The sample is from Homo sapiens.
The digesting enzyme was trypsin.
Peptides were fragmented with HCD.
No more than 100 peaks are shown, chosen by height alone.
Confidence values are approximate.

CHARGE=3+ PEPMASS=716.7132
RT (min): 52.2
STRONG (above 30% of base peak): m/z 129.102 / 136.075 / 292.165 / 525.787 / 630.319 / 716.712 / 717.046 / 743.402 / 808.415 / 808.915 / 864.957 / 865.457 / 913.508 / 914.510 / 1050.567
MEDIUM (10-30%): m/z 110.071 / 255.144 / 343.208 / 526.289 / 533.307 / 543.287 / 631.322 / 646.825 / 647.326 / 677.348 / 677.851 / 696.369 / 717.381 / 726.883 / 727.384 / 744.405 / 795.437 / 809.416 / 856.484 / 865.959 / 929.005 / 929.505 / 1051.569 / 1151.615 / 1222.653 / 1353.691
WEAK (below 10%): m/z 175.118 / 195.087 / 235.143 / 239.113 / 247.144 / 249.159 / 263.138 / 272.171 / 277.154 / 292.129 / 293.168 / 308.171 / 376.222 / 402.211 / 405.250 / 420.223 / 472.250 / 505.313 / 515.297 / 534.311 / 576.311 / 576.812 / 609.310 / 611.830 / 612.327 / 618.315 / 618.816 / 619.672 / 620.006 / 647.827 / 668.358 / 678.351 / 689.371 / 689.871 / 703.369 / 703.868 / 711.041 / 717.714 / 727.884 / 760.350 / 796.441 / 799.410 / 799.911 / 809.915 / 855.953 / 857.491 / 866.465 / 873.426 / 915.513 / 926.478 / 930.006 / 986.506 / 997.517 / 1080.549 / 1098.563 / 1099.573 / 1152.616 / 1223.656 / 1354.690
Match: GAYKIYVMATHGILSAEAPR
Certainty: almost certain, 99%
Modified residues: none
Chemical formula: C97H154N26O27S
Precursor error: -0.9 ppm
Cleavages seen: 17 of 19
Protein: Phosphoribosyl pyrophosphate synthase-associated protein 1 (PRPSAP1, Q14558)
Taxon: Homo sapiens
Neutral mass: 2147.118 Da
Residues the ladder does not order: G1-Y3
Ion assignments:
* 110.071 = imm. H
* 136.075 = imm. Y
* 175.118 = y1
* 195.087 = internal-HG
* 235.143 = internal-YV-CO
* 239.113 = internal-TH
* 249.159 = internal-IY-CO
* 255.144 = y2-NH3
* 263.138 = internal-YV
* 272.171 = y2
* 277.154 = internal-IY
* 292.129 = b3
* 292.165 = internal-YK
* 293.168 = internal-YK M+1
* 308.171 = internal-HGI
* 343.208 = y3
* 376.222 = internal-IYV
* 402.211 = b4-H2O
* 405.250 = internal-YKI
* 420.223 = b4
* 472.250 = y4
* 505.313 = a5
* 515.297 = b5-H2O
* 525.787 = y10++
* 526.289 = y10++ M+1
* 533.307 = b5
* 534.311 = b5 M+1
* 543.287 = y5
* 576.311 = y11++
* 576.812 = y11++ M+1
* 609.310 = b11-H2O++
* 611.830 = y12++
* 612.327 = y12++ M+1
* 618.315 = b11++
* 618.816 = b11++ M+1
* 619.672 = y17+++
* 620.006 = y17+++ M+1
* 630.319 = y6
* 631.322 = y6 M+1
* 646.825 = b12++
* 647.326 = b12++ M+1
* 647.827 = b12++ M+2
* 677.348 = y13++
* 677.851 = y13++ M+1
* 678.351 = y13++ M+2
* 696.369 = b6
* 703.369 = b13++
* 703.868 = b13++ M+1
* 716.712 = parent+++
* 717.046 = parent+++ M+1
* 717.381 = parent+++ M+2
* 717.714 = parent+++ M+3
* 726.883 = y14++
* 727.384 = y14++ M+1
* 727.884 = y14++ M+2
* 743.402 = y7
* 744.405 = y7 M+1
* 795.437 = b7
* 796.441 = b7 M+1
* 799.410 = y15-H2O++
* 799.911 = y15-H2O++ M+1
* 808.415 = y15++
* 808.915 = y15++ M+1
* 809.416 = y15++ M+2
* 809.915 = y15++ M+3
* 855.953 = y16-H2O++
* 856.484 = y8
* 857.491 = y8 M+1
* 864.957 = y16++
* 865.457 = y16++ M+1
* 865.959 = y16++ M+2
* 866.465 = y16++ M+3
* 913.508 = y9
* 914.510 = y9 M+1
* 915.513 = y9 M+2
* 926.478 = b8
* 929.005 = y17++
* 929.505 = y17++ M+1
* 930.006 = y17++ M+2
* 997.517 = b9
* 1050.567 = y10
* 1051.569 = y10 M+1
* 1080.549 = b10-H2O
* 1098.563 = b10
* 1099.573 = b10 M+1
* 1151.615 = y11
* 1152.616 = y11 M+1
* 1222.653 = y12
* 1223.656 = y12 M+1
* 1353.691 = y13
* 1354.690 = y13 M+1